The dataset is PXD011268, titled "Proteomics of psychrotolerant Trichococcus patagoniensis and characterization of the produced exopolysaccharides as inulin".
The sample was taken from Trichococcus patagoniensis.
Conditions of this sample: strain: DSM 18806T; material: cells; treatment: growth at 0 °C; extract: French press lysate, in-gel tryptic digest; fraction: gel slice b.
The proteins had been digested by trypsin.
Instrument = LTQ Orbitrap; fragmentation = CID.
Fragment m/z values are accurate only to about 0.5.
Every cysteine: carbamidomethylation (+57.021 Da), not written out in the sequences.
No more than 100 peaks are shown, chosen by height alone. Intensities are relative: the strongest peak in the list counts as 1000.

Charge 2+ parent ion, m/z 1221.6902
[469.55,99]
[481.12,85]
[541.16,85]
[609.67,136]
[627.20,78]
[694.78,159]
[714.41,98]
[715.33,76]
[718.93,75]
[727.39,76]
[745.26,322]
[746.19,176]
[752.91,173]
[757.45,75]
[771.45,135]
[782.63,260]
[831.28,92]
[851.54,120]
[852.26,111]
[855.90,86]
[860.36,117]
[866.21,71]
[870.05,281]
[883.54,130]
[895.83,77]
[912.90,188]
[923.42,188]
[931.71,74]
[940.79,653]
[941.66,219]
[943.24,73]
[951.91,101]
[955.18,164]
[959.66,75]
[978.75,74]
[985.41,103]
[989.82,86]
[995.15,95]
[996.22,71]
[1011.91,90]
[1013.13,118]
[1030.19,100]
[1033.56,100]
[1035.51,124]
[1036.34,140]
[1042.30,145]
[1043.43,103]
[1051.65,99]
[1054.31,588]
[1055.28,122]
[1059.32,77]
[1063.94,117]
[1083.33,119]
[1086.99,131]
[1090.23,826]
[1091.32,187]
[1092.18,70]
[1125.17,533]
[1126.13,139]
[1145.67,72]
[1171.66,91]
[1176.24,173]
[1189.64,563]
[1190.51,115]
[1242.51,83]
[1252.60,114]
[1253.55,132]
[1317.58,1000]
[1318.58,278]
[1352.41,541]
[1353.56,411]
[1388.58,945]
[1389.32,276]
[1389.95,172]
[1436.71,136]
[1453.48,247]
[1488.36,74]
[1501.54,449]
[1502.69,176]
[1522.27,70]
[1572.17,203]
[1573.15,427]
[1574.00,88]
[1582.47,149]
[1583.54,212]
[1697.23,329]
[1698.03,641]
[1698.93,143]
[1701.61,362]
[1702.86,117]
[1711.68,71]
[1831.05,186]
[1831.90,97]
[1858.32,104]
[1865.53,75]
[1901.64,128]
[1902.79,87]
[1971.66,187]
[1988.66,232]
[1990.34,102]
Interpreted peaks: 745.26 [y_6]; 860.36 [y_7]; 1090.23 [y_9]; 1189.64 [y_10]; 1317.58 [y_11]; 1388.58 [y_12]; 694.78 [y_12^2]; 1501.54 [y_13]; 1701.61 [y_15]; 851.54 [y_15^2]; 1901.64 [y_17]; 1988.66 [y_18]; 1086.99 [y_20^2]; 541.16 [b_6]; 870.05 [b_9]; 1054.31 [b_11]; 1125.17 [b_12]; 1253.55 [b_13]; 627.20 [b_13^2]; 1352.41 [b_14]; 1453.48 [b_15]; 1582.47 [b_16]; 1971.66 [y_18-NH3]; 852.26 [b_9-H2O]; 1036.34 [b_11-H2O]; 1042.30 [b_20^2 or y_19-H2O^2]; 746.19 [y_6 13C]; 1055.28 [b_11 13C]; 1091.32 [y_9 13C]; 1126.13 [b_12 13C]; 1190.51 [y_10 13C]; 1318.58 [y_11 13C]; 1353.56 [b_14 13C]; 1502.69 [y_13 13C]; 1902.79 [y_17 13C]
Ranked matches: {"AVVALSAEEAIAKVTEDCILVLK": "99%"}
Chemical formula: C108H188N26O35S
Mass error: +8.5 ppm
Bond coverage: 13 of 22
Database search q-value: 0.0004